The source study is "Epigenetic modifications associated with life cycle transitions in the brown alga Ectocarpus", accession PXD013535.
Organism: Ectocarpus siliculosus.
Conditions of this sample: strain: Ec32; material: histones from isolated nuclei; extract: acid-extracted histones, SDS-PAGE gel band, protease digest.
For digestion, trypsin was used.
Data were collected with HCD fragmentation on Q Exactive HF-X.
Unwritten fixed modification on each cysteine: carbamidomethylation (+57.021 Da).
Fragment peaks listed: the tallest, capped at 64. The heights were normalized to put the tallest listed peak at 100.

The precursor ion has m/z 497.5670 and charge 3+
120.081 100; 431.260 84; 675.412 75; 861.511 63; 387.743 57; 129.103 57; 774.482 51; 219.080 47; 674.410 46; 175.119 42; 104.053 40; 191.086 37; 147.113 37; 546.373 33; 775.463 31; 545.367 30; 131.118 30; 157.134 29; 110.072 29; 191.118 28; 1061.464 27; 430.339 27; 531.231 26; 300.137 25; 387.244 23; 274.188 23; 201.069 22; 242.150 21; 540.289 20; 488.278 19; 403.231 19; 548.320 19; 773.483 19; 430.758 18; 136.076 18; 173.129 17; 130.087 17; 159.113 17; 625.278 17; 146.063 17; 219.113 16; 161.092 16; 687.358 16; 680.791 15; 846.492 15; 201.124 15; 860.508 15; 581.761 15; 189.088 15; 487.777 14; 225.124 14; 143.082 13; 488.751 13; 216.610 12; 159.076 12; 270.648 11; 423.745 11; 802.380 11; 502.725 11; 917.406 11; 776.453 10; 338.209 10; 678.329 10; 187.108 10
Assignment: IQSTGSDDFHEVR - very high
Molecular formula: C62H95N19O24; Error: -0.4 ppm; Share of listed intensity explained: 26%; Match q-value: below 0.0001; Protein's organism: Ectocarpus siliculosus
Fragment assignments: 110.072: imm. H | 120.081: imm. F | 175.119: y1 | 225.124: b2-NH3 | 242.150: b2 | 270.648: y4++ | 274.188: y2 | 403.231: y3 | 502.725: y8++ | 531.231: y9++ | 540.289: y4 | 581.761: y10++ | 625.278: y11++ | 680.791: y12-NH3++ | 687.358: y5 | 802.380: y6 | 917.406: y7 | 1061.464: y9